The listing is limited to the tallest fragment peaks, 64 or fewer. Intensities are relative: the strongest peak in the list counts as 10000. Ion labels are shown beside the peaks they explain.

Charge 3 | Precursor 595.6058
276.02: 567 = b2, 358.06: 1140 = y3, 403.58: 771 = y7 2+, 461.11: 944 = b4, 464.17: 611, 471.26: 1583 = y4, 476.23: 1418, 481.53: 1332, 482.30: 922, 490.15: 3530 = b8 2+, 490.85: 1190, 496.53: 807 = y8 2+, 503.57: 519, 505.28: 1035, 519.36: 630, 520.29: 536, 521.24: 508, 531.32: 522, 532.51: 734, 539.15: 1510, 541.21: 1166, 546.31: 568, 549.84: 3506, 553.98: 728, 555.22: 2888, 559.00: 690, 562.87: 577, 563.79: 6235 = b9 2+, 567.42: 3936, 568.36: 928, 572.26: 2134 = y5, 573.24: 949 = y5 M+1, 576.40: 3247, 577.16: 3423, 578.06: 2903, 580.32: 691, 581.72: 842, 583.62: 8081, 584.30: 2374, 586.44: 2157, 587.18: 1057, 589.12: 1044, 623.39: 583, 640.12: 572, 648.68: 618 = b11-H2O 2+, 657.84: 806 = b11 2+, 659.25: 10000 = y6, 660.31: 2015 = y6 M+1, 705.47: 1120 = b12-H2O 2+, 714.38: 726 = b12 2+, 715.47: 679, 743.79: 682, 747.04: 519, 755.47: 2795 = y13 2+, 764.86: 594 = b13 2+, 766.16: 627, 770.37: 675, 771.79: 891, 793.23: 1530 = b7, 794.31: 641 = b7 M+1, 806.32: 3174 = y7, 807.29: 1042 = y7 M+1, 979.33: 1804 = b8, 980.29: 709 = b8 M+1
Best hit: DC[Carbamidomethyl]GKAFNWFSTLTTH
Conf.: firm, 99%
Calculated mass: 1783.7988 Da; Mass error: -1.8 ppm; Share of listed intensity explained: 45%; Backbone bonds with an ion: 9 of 14; Measured neutral mass: 1783.796 Da; Peptide ends: one end was not made by the enzyme; Order not shown by the fragments: D1-C2, G3-K4, A5-N7, T14-H15

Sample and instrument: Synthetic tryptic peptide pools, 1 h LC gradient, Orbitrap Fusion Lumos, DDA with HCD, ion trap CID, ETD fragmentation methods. The sample: run type: standard; material: synthetic tryptic peptide pool. Precursors were fragmented using CID. Fragment masses are of low resolution, good to about 0.5 m/z. The peptides are synthetic standards.